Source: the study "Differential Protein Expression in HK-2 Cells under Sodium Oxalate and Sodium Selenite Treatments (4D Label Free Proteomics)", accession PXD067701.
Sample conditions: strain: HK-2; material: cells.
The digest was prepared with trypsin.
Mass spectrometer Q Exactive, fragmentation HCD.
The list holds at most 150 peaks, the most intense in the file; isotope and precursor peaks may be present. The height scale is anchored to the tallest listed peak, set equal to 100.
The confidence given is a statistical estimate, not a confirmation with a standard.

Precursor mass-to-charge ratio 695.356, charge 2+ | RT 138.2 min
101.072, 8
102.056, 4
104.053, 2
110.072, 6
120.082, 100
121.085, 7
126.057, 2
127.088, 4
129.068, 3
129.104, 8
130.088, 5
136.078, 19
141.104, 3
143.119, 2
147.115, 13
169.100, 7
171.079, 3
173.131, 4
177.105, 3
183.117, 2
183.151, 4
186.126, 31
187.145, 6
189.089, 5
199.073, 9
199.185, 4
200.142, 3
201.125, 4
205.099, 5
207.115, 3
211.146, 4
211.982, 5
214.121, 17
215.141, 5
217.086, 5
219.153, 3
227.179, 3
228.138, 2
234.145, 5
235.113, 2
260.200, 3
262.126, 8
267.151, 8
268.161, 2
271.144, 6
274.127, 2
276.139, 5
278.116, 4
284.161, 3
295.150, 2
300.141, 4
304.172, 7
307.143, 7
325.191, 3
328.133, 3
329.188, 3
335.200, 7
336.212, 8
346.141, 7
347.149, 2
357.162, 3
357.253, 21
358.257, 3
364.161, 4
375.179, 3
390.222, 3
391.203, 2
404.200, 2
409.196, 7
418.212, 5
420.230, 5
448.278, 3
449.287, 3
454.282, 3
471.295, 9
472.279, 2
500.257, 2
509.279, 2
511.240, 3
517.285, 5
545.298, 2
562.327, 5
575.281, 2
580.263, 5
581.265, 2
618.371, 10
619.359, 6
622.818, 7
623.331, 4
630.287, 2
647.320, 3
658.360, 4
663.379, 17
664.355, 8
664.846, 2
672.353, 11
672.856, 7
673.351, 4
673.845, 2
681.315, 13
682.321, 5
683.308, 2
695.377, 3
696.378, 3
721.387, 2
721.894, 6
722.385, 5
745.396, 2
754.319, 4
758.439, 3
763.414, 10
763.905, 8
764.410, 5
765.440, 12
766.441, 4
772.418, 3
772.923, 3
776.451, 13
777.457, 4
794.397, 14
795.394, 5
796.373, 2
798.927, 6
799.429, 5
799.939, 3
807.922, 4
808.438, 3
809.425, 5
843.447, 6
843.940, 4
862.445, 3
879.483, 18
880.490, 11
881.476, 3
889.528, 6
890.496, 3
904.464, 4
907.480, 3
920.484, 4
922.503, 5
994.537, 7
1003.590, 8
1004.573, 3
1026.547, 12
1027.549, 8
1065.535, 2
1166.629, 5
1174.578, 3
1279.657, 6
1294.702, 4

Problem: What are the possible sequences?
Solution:
1. ESFFNFFNPLK (confidence 99%)

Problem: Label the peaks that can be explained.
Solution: 120.08 -> imm(F) | 357.25 -> y3 | 879.48 -> y7 | 147.12 -> y1 | 765.44 -> y6 | 1026.55 -> y8 | 880.49 -> y7 M+1 | 618.37 -> y5 | 199.07 -> b2-H2O | 471.30 -> y4 | 1027.55 -> y8 M+1 | 129.10 -> y1-H2O | 346.14 -> b3-H2O | 121.09 -> imm(F) M+1 | 217.09 -> b2 | 189.09 -> a2 | 130.09 -> y1-NH3 | 364.16 -> b3 | 766.44 -> y6 M+1 | 102.06 -> a1 | 754.32 -> b6-H2O | 260.20 -> y2 | 325.19 -> int(NPL) | 358.26 -> y3 M+1 | 862.45 -> y7-NH3